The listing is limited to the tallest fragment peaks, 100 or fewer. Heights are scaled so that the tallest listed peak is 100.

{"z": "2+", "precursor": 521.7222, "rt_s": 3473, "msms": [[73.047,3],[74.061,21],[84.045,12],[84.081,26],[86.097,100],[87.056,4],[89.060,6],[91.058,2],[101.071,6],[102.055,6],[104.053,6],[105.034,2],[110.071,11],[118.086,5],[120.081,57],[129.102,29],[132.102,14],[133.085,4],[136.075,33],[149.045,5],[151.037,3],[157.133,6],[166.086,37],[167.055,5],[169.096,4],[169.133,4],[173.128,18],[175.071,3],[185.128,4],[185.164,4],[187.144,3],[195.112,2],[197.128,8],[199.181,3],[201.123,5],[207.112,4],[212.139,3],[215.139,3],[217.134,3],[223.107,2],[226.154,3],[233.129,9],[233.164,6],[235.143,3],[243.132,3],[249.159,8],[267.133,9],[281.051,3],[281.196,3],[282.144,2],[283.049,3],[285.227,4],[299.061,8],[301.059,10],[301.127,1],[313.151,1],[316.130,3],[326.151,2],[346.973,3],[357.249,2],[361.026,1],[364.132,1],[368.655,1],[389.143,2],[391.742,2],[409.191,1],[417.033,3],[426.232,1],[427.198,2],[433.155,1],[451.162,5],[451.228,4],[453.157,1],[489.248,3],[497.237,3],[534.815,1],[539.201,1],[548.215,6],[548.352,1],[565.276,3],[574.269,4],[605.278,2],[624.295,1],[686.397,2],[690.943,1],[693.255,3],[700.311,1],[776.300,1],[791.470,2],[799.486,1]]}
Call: PYCSPPMTF - 99%
Modifications: none | Formula: C48H67N9O13S2 | Precursor error: -0.1 ppm | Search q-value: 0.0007 | Measured neutral mass: 1041.430 Da | Stretches of unproven order: P1-C3, P6-M7
Peak identities:
120.081	imm. F
166.086	y1
136.075	imm. Y
74.061	imm. T
267.133	y2
233.129	a2
104.053	imm. M
548.215	b5
451.162	b4
574.269	y5-18
326.151	PPM internal
427.198	PPMT internal
282.144	SPP internal
776.300	b7
433.155	b4-18
364.132	b3

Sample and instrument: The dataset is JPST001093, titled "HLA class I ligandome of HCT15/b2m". Sample: Homo sapiens. Immunopeptidomics study profiling the HLA class I ligandome (peptides presented by HLA class I) of the colorectal cancer cell line HCT15 carrying beta-2-microglobulin (HCT15/b2m). HLA class I complexes were immunoprecipitated with the W6/32 antibody and the eluted peptides analysed by LC-MS/MS; a single run is deposited. Measurement was carried out with no protease digestion. Mass spectrometer used: Q Exactive.